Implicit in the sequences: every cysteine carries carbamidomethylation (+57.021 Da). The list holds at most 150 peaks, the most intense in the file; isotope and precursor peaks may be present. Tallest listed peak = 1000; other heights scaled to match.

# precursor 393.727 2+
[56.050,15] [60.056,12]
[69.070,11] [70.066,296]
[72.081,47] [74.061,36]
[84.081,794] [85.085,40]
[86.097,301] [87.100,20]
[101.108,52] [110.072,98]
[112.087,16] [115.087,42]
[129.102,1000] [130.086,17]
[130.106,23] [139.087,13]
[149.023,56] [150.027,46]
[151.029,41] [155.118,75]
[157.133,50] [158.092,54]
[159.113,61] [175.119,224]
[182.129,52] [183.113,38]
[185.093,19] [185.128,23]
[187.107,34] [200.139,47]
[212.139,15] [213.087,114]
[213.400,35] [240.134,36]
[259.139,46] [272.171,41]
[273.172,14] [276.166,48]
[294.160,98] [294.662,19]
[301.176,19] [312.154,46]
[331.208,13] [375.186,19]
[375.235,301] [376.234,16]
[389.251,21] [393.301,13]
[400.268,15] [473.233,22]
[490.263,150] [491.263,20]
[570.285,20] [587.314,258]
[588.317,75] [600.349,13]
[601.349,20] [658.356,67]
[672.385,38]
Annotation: 84.08 -> imm(K-NH3), 375.24 -> y3, 70.07 -> imm(P), 587.31 -> y5, 175.12 -> y1, 490.26 -> y4, 294.16 -> y5^2, 588.32 -> y5 iso1, 658.36 -> y6, 158.09 -> y1-NH3, 182.13 -> b2-H2O, 101.11 -> a1, 276.17 -> y2, 200.14 -> b2, 72.08 -> imm(V), 259.14 -> y2-NH3, 312.15 -> internal PDV, 85.09 -> imm(K-NH3) iso1, 183.11 -> b2-NH3, 74.06 -> imm(T), 473.23 -> y4-NH3, 491.26 -> y4 iso1, 570.29 -> y5-NH3, 294.66 -> y5^2 iso1, 376.23 -> y3 iso1, 112.09 -> imm(R-NH3)
Possible peptides:
#1 KAPDVTR, probability 99%
Mods: none; Molecular formula: C33H59N11O11; Explained intensity: 55%; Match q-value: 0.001; Residues the ladder does not order: none

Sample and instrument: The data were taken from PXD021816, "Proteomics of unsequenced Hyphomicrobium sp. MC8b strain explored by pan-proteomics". The sample comes from Hyphomicrobium sp. MC8b. Sample conditions: strain: MC8b; material: cells; medium: mineral minimal medium; time: exponential phase; genome: PRJEB40967. The proteins underwent trypsin digestion. Instrument | Q Exactive HF.